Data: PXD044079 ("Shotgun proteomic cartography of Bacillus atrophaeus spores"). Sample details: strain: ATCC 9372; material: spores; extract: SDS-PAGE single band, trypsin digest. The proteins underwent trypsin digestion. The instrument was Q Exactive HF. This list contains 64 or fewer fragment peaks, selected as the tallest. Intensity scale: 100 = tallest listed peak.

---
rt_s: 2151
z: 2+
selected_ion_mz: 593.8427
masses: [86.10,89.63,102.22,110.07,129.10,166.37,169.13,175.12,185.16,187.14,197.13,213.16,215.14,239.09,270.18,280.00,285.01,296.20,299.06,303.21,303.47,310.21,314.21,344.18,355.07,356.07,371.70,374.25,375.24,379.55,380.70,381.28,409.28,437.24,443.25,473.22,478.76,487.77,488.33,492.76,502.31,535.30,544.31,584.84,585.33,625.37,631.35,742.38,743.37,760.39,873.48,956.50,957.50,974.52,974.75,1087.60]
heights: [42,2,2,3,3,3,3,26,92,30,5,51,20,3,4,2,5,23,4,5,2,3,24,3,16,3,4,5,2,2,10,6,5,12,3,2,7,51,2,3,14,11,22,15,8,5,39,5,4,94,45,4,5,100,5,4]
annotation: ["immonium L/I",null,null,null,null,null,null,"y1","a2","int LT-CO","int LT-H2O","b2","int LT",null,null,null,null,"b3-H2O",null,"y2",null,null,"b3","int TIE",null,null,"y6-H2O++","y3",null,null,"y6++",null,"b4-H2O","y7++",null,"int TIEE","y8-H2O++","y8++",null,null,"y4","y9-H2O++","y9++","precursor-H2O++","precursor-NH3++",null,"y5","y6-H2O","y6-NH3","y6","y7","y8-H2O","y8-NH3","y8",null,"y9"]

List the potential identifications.
1. VLTIEEQAKR - 99%

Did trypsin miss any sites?
The missed-cleavage count is 1, with no cut after K9.

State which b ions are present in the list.
b2 and b3.

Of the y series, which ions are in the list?
y1, y2, y3, y4, y5, y6, y7, y8 and y9.

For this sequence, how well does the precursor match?
From the calculated m/z, 593.8431, an error of -0.7 ppm follows.